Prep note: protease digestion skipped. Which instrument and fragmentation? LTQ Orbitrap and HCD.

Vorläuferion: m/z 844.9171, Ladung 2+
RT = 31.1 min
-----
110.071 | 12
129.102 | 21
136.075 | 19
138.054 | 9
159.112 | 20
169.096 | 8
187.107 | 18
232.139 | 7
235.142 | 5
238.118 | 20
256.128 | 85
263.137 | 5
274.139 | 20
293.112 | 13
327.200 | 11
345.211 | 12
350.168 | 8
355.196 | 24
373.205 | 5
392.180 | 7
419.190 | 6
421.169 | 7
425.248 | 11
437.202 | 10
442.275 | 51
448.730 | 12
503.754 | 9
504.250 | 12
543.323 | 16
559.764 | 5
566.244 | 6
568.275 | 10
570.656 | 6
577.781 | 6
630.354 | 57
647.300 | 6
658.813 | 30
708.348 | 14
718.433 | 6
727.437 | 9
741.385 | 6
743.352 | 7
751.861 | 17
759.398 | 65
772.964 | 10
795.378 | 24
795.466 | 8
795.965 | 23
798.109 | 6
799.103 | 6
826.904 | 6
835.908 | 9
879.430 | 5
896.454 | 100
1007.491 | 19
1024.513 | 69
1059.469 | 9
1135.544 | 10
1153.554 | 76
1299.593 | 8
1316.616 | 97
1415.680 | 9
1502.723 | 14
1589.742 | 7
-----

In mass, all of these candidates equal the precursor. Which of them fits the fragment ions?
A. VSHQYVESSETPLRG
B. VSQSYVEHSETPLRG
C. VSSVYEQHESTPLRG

C (VSSVYEQHESTPLRG). A count of matched b and y ions gives 9 for A, 11 for B and 21 for C.

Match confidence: high
Labelled peaks:
y8	896.454
y11	1316.616
b3-18	256.128
y10	1153.554
y9	1024.513
y7	759.398
y6	630.354
y4	442.275
y11^2+	658.813
y14^2+	795.378
b4-18	355.196
a2	159.112
b3	274.139
y9-17	1007.491
imm(Y)	136.075
b2	187.107
y13^2+	751.861
y5	543.323
y12^2+	708.348
y13	1502.723
int. YE	293.112
y9-17^2+	504.250
y8^2+	448.730
imm(H)	110.071
a4	345.211
y4-17	425.248
y10-18^2+	568.275
y10-18	1135.544
int. SSVY	437.202
y12	1415.680
b9	1059.469
p-18^2+	835.908
y9-18^2+	503.754
int. SVY	350.168
b2-18	169.096
y11-17	1299.593
int. VYE	392.180
y13-17^2+	743.352
y2	232.139
int. YEQ	421.169
y14	1589.742
y7-18	741.385
b6-18	647.300
int. VY-28	235.142
int. VY	263.137
y8-17	879.430
b4	373.205